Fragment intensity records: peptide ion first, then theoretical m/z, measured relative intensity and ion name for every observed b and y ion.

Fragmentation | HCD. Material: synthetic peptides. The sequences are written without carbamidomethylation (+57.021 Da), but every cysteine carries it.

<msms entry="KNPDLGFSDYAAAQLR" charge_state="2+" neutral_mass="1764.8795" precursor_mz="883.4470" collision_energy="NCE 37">
<productMz>175.119 243.145 288.203 340.198 416.262 454.235 455.225 487.299 558.336 568.309 625.330 629.373 762.378 792.436 907.463 974.458 994.495 1141.564 1198.585 1208.558 1311.669 1426.696 1523.749 1637.792</productMz>
<i>0.33 0.25 0.08 0.02 0.08 0.02 0.08 0.16 0.17 0.03 0.02 0.25 0.02 1.00 0.23 0.02 0.61 0.29 0.84 0.01 0.54 0.18 0.47 0.05</i>
<ann>"y(1)" "b(2)" "y(2)" "b(3)" "y(3)" "y(8)(2+)" "b(4)" "y(4)" "y(5)" "b(5)" "b(6)" "y(6)" "y(14)(2+)" "y(7)" "y(8)" "b(9)" "y(9)" "y(10)" "y(11)" "b(11)" "y(12)" "y(13)" "y(14)" "y(15)"</ann>
</msms>

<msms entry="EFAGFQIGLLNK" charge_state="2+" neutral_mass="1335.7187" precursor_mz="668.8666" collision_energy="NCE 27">
<productMz>147.113 261.156 277.118 348.155 374.240 393.248 405.177 466.782 487.324 495.293 530.811 544.345 552.245 604.345 657.429 680.304 785.488 793.388 850.409 932.556 963.493 989.578 1060.615 1076.578 1207.683</productMz>
<i>0.10 0.41 0.44 0.10 0.32 0.04 0.08 0.07 0.11 0.03 0.10 1.00 0.06 0.05 0.66 0.06 0.66 0.04 0.02 0.28 0.03 0.76 0.77 0.02 0.01</i>
<ann>"y(1)" "y(2)" "b(2)" "b(3)" "y(3)" "y(7)(2+)" "b(4)" "y(8)(2+)" "y(4)" "y(9)(2+)" "y(10)(2+)" "y(5)" "b(5)" "y(11)(2+)" "y(6)" "b(6)" "y(7)" "b(7)" "b(8)" "y(8)" "b(9)" "y(9)" "y(10)" "b(10)" "y(11)"</ann>
</msms>

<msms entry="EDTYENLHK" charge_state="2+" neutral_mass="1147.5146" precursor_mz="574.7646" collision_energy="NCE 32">
<productMz>147.113 245.077 284.172 346.124 397.256 402.206 452.730 509.188 510.243 511.299 638.230 640.341 803.405 865.357 904.452 1002.416 1019.479</productMz>
<i>0.34 0.44 0.69 0.14 0.18 0.26 0.34 0.02 0.14 0.53 0.01 1.00 0.59 0.02 0.37 0.04 0.09</i>
<ann>"y(1)" "b(2)" "y(2)" "b(3)" "y(3)" "y(6)(2+)" "y(7)(2+)" "b(4)" "y(8)(2+)" "y(4)" "b(5)" "y(5)" "y(6)" "b(7)" "y(7)" "b(8)" "y(8)"</ann>
</msms>

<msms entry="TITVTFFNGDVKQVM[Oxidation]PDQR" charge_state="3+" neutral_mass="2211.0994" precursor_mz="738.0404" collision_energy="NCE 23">
<productMz>215.139 303.178 316.187 415.255 515.257 644.819 662.293 701.841 775.375 848.909 889.420 899.433 948.967 999.491</productMz>
<i>0.25 0.06 0.12 0.04 0.04 0.04 0.04 0.10 0.17 0.23 0.04 0.58 0.19 1.00</i>
<ann>"b(2)" "y(2)" "b(3)" "b(4)" "y(4)" "y(11)(2+)" "y(5)" "y(12)(2+)" "y(13)(2+)" "y(14)(2+)" "y(7)" "y(15)(2+)" "y(16)(2+)" "y(17)(2+)"</ann>
</msms>

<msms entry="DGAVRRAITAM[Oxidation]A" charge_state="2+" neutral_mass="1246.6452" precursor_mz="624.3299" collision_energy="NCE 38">
<productMz>173.056 237.090 244.093 308.127 328.185 343.161 363.704 420.246 453.253 470.770 506.288 566.816 579.806 905.499</productMz>
<i>0.29 0.47 0.35 0.12 0.12 0.06 0.06 0.12 0.47 0.24 0.35 1.00 0.12 0.18</i>
<ann>"b(2)" "y(2)" "b(3)" "y(3)" "b(6)(2+)" "b(4)" "b(7)(2+)" "b(8)(2+)" "y(8)(2+)" "b(9)(2+)" "b(10)(2+)" "y(11)(2+)" "b(11)(2+)" "y(8)"</ann>
</msms>

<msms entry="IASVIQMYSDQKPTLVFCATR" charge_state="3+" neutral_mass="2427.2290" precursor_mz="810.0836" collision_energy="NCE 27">
<productMz>175.119 185.128 272.160 371.229 484.313 507.234 532.781 654.303 718.372 753.371 761.888 843.419 866.455 908.940 972.969 1029.511 1064.556 1079.045 1108.534 1122.561 1158.080 1192.651 1320.709 1522.768</productMz>
<i>0.07 0.26 0.17 0.24 0.06 0.10 0.12 0.23 0.12 0.21 0.15 0.26 0.09 0.51 0.67 0.80 1.00 0.15 0.06 0.68 0.22 0.13 0.15 0.10</i>
<ann>"y(1)" "b(2)" "b(3)" "b(4)" "b(5)" "y(4)" "y(9)(2+)" "y(5)" "y(12)(2+)" "y(6)" "y(13)(2+)" "y(14)(2+)" "y(7)" "y(15)(2+)" "y(16)(2+)" "y(17)(2+)" "y(9)" "y(18)(2+)" "b(10)" "y(19)(2+)" "y(20)(2+)" "y(10)" "y(11)" "y(13)"</ann>
</msms>

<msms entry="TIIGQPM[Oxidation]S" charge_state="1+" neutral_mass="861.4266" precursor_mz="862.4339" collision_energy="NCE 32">
<productMz>215.139 253.085 328.223 350.138 385.245 513.303 648.302</productMz>
<i>0.11 0.08 0.03 1.00 0.02 0.02 0.02</i>
<ann>"b(2)" "y(2)" "b(3)" "y(3)" "b(4)" "b(5)" "y(6)"</ann>
</msms>

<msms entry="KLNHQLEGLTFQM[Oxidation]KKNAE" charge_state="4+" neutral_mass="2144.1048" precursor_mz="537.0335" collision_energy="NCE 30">
<productMz>148.060 219.098 247.148 311.177 367.719 432.240 460.751 461.235 493.288 506.250 517.293 551.615 556.774 567.817 589.330 597.302 613.316 621.347 635.316 641.351 641.827 673.011 706.348 762.890 864.424</productMz>
<i>0.29 0.10 0.05 0.76 0.33 0.43 0.14 0.10 0.52 0.10 0.76 0.10 0.33 0.38 0.29 0.10 0.14 0.24 0.24 0.14 1.00 0.29 0.81 0.62 0.10</i>
<ann>"y(1)" "y(2)" "b(4)(2+)" "b(5)(2+)" "b(6)(2+)" "b(7)(2+)" "b(8)(2+)" "y(4)" "b(4)" "y(8)(2+)" "b(9)(2+)" "y(14)(3+)" "y(9)(2+)" "b(10)(2+)" "y(5)" "y(15)(3+)" "y(10)(2+)" "b(5)" "y(16)(3+)" "b(11)(2+)" "y(11)(2+)" "y(17)(3+)" "y(12)(2+)" "y(13)(2+)" "y(7)"</ann>
</msms>

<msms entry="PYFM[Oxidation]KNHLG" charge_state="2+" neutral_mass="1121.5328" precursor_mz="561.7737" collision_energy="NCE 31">
<productMz>189.123 261.123 326.182 408.192 431.716 440.225 467.716 513.247 524.258 568.320 715.356 862.424 934.424 1025.487</productMz>
<i>0.24 1.00 0.16 0.16 0.22 0.09 0.48 0.38 0.95 0.17 0.22 0.77 0.15 0.23</i>
<ann>"y(2)" "b(2)" "y(3)" "b(3)" "y(7)(2+)" "y(4)" "b(7)(2+)" "y(8)(2+)" "b(8)(2+)" "y(5)" "y(6)" "y(7)" "b(7)" "y(8)"</ann>
</msms>

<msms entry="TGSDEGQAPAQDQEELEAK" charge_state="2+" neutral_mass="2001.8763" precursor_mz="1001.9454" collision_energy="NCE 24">
<productMz>147.113 218.150 347.193 361.135 460.277 490.178 547.199 589.319 629.302 664.820 675.258 718.362 746.295 757.360 821.881 846.420 914.385 922.911 961.447 1042.444 1089.506 1157.471 1160.543 1257.596 1328.633 1456.691 1513.713 1543.614 1656.698 1785.741</productMz>
<i>0.02 0.08 0.07 0.04 0.06 0.07 0.02 0.04 0.02 0.02 0.13 0.02 0.40 0.01 0.04 0.04 0.03 0.02 0.09 0.03 0.06 0.02 0.03 1.00 0.30 0.02 0.09 0.01 0.02 0.02</i>
<ann>"y(1)" "y(2)" "y(3)" "b(4)" "y(4)" "b(5)" "b(6)" "y(5)" "y(11)(2+)" "y(12)(2+)" "b(7)" "y(6)" "b(8)" "y(14)(2+)" "y(15)(2+)" "y(7)" "b(10)" "y(17)(2+)" "y(8)" "b(11)" "y(9)" "b(12)" "y(10)" "y(11)" "y(12)" "y(13)" "y(14)" "b(15)" "b(16)" "b(17)"</ann>
</msms>

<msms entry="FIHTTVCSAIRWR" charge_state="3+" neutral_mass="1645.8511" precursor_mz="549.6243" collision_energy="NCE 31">
<productMz>175.119 261.160 361.198 398.219 474.745 499.266 517.299 524.279 574.803 625.327 643.837 693.857 750.399 788.453</productMz>
<i>0.08 0.04 0.02 0.15 0.02 0.03 0.02 0.08 0.34 0.97 0.02 1.00 0.04 0.02</i>
<ann>"y(1)" "b(2)" "y(2)" "b(3)" "y(7)(2+)" "b(4)" "y(3)" "y(8)(2+)" "y(9)(2+)" "y(10)(2+)" "b(11)(2+)" "y(11)(2+)" "y(12)(2+)" "y(6)"</ann>
</msms>

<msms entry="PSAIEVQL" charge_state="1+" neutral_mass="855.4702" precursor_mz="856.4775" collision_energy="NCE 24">
<productMz>256.129 260.160 359.229 369.213 488.271 498.256 597.324 601.356 672.393 725.383</productMz>
<i>0.07 0.05 0.03 0.21 0.07 0.56 1.00 0.04 0.02 0.65</i>
<ann>"b(3)" "y(2)" "y(3)" "b(4)" "y(4)" "b(5)" "b(6)" "y(5)" "y(6)" "b(7)"</ann>
</msms>

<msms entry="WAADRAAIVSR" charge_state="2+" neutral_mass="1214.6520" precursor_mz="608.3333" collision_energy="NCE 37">
<productMz>175.119 258.124 262.151 329.161 361.219 371.685 386.743 428.227 444.188 444.257 474.303 479.775 515.294 545.341 616.378 671.326 742.363 855.447 954.516 1041.548</productMz>
<i>0.77 0.26 0.11 0.05 0.10 0.05 1.00 0.02 0.02 0.05 0.10 0.07 0.12 0.24 0.47 0.02 0.26 0.38 0.21 0.17</i>
<ann>"y(1)" "b(2)" "y(2)" "b(3)" "y(3)" "b(7)(2+)" "y(7)(2+)" "b(8)(2+)" "b(4)" "y(8)(2+)" "y(4)" "y(9)(2+)" "y(10)(2+)" "y(5)" "y(6)" "b(6)" "b(7)" "b(8)" "b(9)" "b(10)"</ann>
</msms>

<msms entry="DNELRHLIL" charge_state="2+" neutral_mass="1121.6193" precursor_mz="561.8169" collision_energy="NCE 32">
<productMz>132.102 230.077 245.186 359.120 383.186 439.728 447.282 495.329 496.270 504.303 628.305 651.430 764.514 765.364 878.448 893.557 991.532</productMz>
<i>0.04 0.11 0.15 0.07 0.65 0.78 0.01 0.02 0.20 0.04 0.21 0.09 0.12 1.00 0.43 0.09 0.03</i>
<ann>"y(1)" "b(2)" "y(2)" "b(3)" "b(6)(2+)" "b(7)(2+)" "y(7)(2+)" "y(4)" "b(8)(2+)" "y(8)(2+)" "b(5)" "y(5)" "y(6)" "b(6)" "b(7)" "y(7)" "b(8)"</ann>
</msms>